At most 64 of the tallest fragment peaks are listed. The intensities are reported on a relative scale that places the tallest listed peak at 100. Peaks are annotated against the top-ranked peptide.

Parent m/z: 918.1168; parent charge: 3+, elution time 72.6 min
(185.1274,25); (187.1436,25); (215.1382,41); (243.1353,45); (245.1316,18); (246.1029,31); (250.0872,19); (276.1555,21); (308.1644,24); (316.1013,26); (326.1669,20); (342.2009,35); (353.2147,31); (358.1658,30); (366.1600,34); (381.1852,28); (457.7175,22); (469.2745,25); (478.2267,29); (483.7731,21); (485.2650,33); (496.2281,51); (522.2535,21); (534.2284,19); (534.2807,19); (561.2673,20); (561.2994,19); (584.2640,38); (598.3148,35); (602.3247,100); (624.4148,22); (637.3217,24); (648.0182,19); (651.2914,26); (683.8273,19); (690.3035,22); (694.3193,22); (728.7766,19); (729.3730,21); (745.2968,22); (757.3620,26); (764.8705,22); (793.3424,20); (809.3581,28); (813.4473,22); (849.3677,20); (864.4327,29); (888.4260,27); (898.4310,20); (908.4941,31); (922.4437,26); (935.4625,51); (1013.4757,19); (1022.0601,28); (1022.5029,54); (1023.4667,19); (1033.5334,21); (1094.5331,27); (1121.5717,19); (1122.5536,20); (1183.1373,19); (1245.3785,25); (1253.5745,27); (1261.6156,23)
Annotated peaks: 602.32 [y(5)] | 864.43 [y(7)] | 935.46 [y(8)] | 1022.50 [y(9)] | 1121.57 [y(10)] | 185.13 [b(2)] | 469.27 [b(6)] | 598.31 [b(7)] | 1261.62 [y(12)-H2O] | 478.23 [int(PPPAD)]
Candidates:
* ALAAAAEEPPPADTPAASVSAFDLGEQR	high, 90%
Modified residues: none
Molecular formula: C119H186N32O43
Calculated monoisotopic mass: 2751.3352 Da
Error: -2.4 ppm
Intensity explained: 22%
Backbone bonds with an ion: 8 of 27
Protein match: Centromere protein V (Cenpv, D4A9A3)
Location: 63-90
Neutral mass: 2751.329 Da
Stretches of unproven order: A1-L2, E8-S18, F22-D23, L24-R28

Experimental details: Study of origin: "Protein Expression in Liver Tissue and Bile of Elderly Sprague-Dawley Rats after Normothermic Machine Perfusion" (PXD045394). Sample origin: Rattus norvegicus. The sample: strain: Sprague-Dawley; material: liver tissue. The proteins were cleaved with trypsin. The data come from impact II.